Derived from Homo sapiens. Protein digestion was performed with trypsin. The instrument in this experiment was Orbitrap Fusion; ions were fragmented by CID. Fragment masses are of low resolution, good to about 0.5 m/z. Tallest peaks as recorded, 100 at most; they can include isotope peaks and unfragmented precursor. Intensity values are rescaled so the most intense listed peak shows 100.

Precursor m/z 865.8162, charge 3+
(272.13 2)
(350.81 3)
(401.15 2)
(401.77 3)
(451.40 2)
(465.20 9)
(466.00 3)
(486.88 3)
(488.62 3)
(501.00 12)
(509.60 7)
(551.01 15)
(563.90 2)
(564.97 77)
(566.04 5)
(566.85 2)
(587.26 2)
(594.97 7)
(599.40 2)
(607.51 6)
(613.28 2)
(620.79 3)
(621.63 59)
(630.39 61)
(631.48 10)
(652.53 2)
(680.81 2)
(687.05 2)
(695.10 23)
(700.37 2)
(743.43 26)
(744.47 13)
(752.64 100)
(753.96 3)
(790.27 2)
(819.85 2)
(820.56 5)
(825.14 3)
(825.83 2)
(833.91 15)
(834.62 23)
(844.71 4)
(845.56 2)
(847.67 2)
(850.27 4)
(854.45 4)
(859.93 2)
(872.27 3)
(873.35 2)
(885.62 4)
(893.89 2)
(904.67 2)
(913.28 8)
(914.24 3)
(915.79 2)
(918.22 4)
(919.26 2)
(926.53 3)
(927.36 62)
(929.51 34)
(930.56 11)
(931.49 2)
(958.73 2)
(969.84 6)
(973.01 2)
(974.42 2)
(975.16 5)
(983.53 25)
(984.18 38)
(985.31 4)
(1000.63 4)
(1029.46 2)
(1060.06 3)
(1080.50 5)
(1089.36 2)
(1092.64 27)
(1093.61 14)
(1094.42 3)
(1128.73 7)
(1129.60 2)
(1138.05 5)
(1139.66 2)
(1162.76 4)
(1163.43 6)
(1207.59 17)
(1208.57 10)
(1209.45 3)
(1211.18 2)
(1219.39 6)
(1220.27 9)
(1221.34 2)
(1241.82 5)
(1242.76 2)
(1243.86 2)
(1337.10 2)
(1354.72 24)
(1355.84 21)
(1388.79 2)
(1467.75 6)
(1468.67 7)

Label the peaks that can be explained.
272.13 = y2, 630.39 = y5, 743.43 = y6, 929.51 = y8, 1092.64 = y9, 1207.59 = y10, 1354.72 = y11, 1467.75 = y12, 350.81 = b2^2, 1000.63 = b5, 501.00 = b5^2, 1128.73 = b6, 564.97 = b6^2, 1241.82 = b7, 621.63 = b7^2, 1388.79 = b8, 695.10 = b8^2, 752.64 = b9^2, 927.36 = b12^2, 983.53 = b13^2, 1162.76 = b16^2, 854.45 = y7-H2O, 465.20 = y8^2 or b4^2, 833.91 = y14^2 or b10^2, 631.48 = y5 13C, 744.47 = y6 13C, 930.56 = y8 13C, 1093.61 = y9 13C, 1129.60 = b6 13C, 1208.57 = y10 13C, 1242.76 = b7 13C, 1355.84 = y11 13C, 1468.67 = y12 13C

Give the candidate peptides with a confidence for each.
[TMT6plex]-K[TMT6plex]LTQAQIFDYGEIPNFPR (confidence 0.99)

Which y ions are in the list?
y2, y5, y6, y8, y9, y10, y11 and y12.

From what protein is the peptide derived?
Purine nucleoside phosphorylase (PNP, P00491), residues 41 to 58.

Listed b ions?
b2, b5, b6, b7, b8, b9, b12, b13 and b16.

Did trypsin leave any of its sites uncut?
Yes; the enzyme missed 1, after K1.